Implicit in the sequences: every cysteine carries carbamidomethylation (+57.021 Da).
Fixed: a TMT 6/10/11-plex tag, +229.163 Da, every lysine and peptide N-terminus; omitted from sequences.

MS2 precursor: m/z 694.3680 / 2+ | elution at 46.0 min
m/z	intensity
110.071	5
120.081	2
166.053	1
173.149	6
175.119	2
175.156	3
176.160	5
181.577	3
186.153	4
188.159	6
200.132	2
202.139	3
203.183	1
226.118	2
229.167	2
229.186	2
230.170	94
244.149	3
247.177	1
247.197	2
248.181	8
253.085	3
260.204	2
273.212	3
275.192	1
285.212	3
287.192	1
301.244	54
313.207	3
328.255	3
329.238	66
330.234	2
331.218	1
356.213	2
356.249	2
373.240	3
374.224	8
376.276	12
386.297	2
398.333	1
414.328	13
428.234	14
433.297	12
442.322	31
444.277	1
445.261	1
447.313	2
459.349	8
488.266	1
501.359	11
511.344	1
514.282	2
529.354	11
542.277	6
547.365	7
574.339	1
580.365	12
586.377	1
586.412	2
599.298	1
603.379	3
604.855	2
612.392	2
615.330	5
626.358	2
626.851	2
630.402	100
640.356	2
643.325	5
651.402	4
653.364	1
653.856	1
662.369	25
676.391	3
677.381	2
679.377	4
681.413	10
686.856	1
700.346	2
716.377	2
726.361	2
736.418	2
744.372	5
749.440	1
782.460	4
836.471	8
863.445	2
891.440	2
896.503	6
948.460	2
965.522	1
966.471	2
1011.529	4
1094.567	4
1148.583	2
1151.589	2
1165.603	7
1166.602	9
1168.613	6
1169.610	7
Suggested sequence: M[Oxidation]DNTTFGK
Assignment confidence: good
Molecular formula: C54[13C]8H100N12[15N]2O19S
Monoisotopic mass: 1386.7219 Da
Precursor error: -0.3 ppm
Intensity explained: 30%
Bond coverage: 7 of 7
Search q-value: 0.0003
Species: Mus musculus
Order not shown by the fragments: none
What each peak is:
- imm F, 120.081
- cleaved tag, 230.170
- y1, 376.276
- b2-CH4SO, 428.234
- y2, 433.297
- b3-CH4SO, 542.277
- y3, 580.365
- b4-CH4SO, 643.325
- prec-CH4SO 2+, 662.369
- y4, 681.413
- b5-CH4SO, 744.372
- y5, 782.460
- b6-CH4SO, 891.440
- y6, 896.503
- b7-CH4SO, 948.460
- y7, 1011.529

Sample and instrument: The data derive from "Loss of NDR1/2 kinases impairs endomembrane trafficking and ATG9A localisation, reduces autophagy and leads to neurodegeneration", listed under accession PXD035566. The sample under study is from Mus musculus. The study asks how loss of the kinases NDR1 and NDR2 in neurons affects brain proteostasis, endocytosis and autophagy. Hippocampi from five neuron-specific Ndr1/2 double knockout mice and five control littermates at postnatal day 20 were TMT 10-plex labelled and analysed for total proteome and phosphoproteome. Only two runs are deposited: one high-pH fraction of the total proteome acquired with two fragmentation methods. Sample conditions: strain: C57BL/6J background; material: hippocampus; time: postnatal day 20; extract: total proteome (phospho-enrichment flow-through), high-pH reversed-phase fraction; tmt mix: 5 control and 5 Ndr1/2 double knockout hippocampi; fraction: high-pH fraction 4. Peptides were produced with trypsin as the protease. Run on Orbitrap Eclipse, fragmented with HCD.